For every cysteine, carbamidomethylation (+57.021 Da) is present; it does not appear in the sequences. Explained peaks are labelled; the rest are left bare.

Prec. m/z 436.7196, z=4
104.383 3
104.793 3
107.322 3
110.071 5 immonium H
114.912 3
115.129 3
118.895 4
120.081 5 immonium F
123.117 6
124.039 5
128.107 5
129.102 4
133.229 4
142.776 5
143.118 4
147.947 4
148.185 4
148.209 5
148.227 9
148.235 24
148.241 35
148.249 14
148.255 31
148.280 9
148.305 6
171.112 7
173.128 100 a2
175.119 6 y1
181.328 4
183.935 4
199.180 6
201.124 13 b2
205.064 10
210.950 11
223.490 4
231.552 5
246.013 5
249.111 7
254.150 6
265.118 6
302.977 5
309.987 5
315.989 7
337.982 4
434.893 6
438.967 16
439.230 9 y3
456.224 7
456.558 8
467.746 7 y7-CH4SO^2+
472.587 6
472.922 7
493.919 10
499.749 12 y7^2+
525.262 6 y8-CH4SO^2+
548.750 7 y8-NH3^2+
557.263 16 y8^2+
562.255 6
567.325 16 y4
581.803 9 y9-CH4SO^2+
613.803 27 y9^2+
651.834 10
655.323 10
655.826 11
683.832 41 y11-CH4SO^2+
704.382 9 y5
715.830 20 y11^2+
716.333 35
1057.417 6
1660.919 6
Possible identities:
- SIIGM(ox)IDM(ox)FHKYTR - 99%
Modified residues: oxidation on M5 and oxidation on M8; Chemical formula: C77H122N20O22S2; Taxon: Homo sapiens; Neutral mass: 1742.849 Da

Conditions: Digestion: trypsin. Data were collected on Orbitrap Eclipse.